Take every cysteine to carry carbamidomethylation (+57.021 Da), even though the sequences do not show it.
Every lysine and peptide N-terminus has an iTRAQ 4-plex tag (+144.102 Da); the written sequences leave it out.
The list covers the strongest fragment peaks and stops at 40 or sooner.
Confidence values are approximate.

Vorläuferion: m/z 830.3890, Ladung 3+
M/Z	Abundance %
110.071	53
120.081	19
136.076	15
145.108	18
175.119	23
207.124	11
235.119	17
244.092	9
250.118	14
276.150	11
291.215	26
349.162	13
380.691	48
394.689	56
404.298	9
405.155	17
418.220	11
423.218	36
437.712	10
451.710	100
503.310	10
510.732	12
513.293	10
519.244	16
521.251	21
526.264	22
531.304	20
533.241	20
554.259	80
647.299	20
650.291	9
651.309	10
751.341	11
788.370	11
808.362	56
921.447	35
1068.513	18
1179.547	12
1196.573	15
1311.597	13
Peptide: MFMPHNYLDQFLGTEVCSR (confident, 99%)
Modifications: only the fixed ones
Formula: C107[13C]3H165N28[15N]O31S3
Calculated mass: 2488.1459 Da
Bond coverage: 16 of 18
Source protein: Gastric triacylglycerol lipase (Lipf, Q9CPP7)
Location: 229-247
Species: Mus musculus
Observed mass: 2488.145 Da
Peak annotations: 110.07 immonium H; 120.08 immonium F; 136.08 immonium Y; 145.11 tag ion; 175.12 y1; 207.12 PH-28 internal; 235.12 PH internal; 244.09 DQ internal; 276.15 b1; 349.16 PHN internal; 394.69 b5^2; 405.16 y3-17; 423.22 b2; 451.71 b6^2; 521.25 y4; 526.26 a3; 533.24 b7^2; 554.26 b3; 647.30 b9^2; 650.29 y5; 651.31 b4; 751.34 y6; 788.37 b5; 808.36 y7; 921.45 y8; 1068.51 y9; 1179.55 y10-17; 1196.57 y10; 1311.60 y11

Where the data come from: Sampled organism(s): Mus musculus. Experimental condition: material: sperm; itraq mix: Cmtm4 knockout and wild type. Cleavage enzyme: trypsin. Instrument | Q Exactive.